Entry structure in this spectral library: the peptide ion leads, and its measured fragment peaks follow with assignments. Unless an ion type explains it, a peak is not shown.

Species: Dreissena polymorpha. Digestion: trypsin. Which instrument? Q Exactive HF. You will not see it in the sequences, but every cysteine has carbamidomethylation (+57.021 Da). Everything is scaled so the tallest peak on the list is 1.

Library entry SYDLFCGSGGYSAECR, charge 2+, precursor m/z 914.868
133.0431:0.07 [immonium C(cam)] / 136.0759:0.13 [immonium Y] / 175.1189:0.14 [y1] / 201.1234:0.10 [int DL-CO] / 223.1075:0.40 [a2] /
229.1187:0.09 [int DL] / 251.1027:0.23 [b2] / 279.0979:0.07 [int YD] / 308.1039:0.03 [int FC] / 318.1246:0.02 [y2-NH3] /
335.1484:0.23 [y2] / 366.1293:1.00 [b3] / 461.2005:0.02 [b4-H2O] / 464.1912:0.02 [y3] / 479.2133:0.09 [b4] /
535.2288:0.07 [y4] / 622.2630:0.16 [y5] / 785.3243:0.09 [y6] / 842.3481:0.11 [y7] / 899.3677:0.33 [y8] /
986.3975:0.21 [y9] / 1043.4208:0.67 [y10] / 1186.4286:0.08 [y11-NH3] / 1203.4506:0.76 [y11] / 1350.5159:0.45 [y12] /
1463.6008:0.08 [y13]
How sure: 99%

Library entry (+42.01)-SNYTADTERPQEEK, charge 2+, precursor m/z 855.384
129.1022:0.10 [y1-H2O] / 130.0867:0.09 [y1-NH3] / 136.0759:0.54 [immonium Y] / 147.1122:0.07 [y1] / 226.0823:1.00 [b2-H2O] /
244.0928:0.45 [b2] / 250.1181:0.12 [int NY-CO] / 258.1443:0.13 [y2-H2O] / 276.1554:0.08 [y2] / 278.1122:0.07 [int NY] /
379.1617:0.43 [a3] / 407.1551:0.31 [b3] / 490.1915:0.24 [b4-H2O] / 491.1813:0.08 [b4-NH3] / 508.2017:0.13 [b4] /
601.7849:0.10 [y10++] / 630.3068:0.13 [y5] / 652.3088:0.11 [y11++] / 786.4033:0.23 [y6] / 846.8741:0.09 [precursor-NH3++] /
1016.5000:0.44 [y8] / 1080.4587:0.11 [b9] / 1131.5344:0.49 [y9] / 1202.5588:0.73 [y10] / 1285.5963:0.10 [y11-H2O] /
1303.6040:0.72 [y11] / 1466.6698:0.12 [y12]
How sure: 99%

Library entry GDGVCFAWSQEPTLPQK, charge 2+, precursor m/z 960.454
133.0434:0.07 [immonium C(cam)] / 147.1124:0.02 [y1] / 157.0965:0.01 [int GV] / 159.0915:0.04 [immonium W] / 173.0568:0.01 [b2] /
181.0973:0.02 [int PT-H2O] / 198.1232:0.04 [int PQ-CO] / 199.1090:0.01 [int PT] / 216.0985:0.02 [int SQ] / 226.1187:0.32 [int PQ] /
227.1013:0.01 [int EP] / 230.0779:0.10 [b3] / 257.1606:0.04 [y2-H2O] / 258.1456:0.06 [y2-NH3] / 260.1045:0.01 [int VC] /
275.1717:0.05 [y2] / 280.1110:0.12 [int CF-CO] / 301.1501:0.12 [a4] / 308.1056:0.14 [int CF] / 311.1349:0.02 [b4-H2O] /
317.1267:0.06 [int GVC] / 329.1456:0.07 [b4] / 345.1383:0.03 [int SQE] / 354.2134:0.06 [y3-H2O] / 372.2243:1.00 [y3] /
379.1424:0.19 [int CFA] / 461.1823:0.05 [a5] / 471.1692:0.01 [b5-H2O] / 485.3109:0.10 [y4] / 489.1759:0.02 [b5] /
531.2222:0.05 [int WSQE] / 608.2526:0.04 [a6] / 636.2466:0.02 [b6] / 665.3997:0.02 [y6-H2O] / 679.2858:0.04 [a7] /
683.4090:0.40 [y6] / 689.2743:0.04 [b7-H2O] / 707.2838:0.04 [b7] / 794.4421:0.04 [y7-H2O] / 812.4532:0.06 [y7] /
865.3699:0.01 [a8] / 875.3453:0.01 [b8-H2O] / 893.3620:0.01 [b8] / 923.4827:0.04 [y8-NH3] / 940.5104:0.05 [y8] /
1027.5442:0.30 [y9] / 1213.6184:0.24 [y10] / 1284.6583:0.19 [y11] / 1431.7203:0.08 [y12] / 1591.7615:0.06 [y13]
How sure: 99%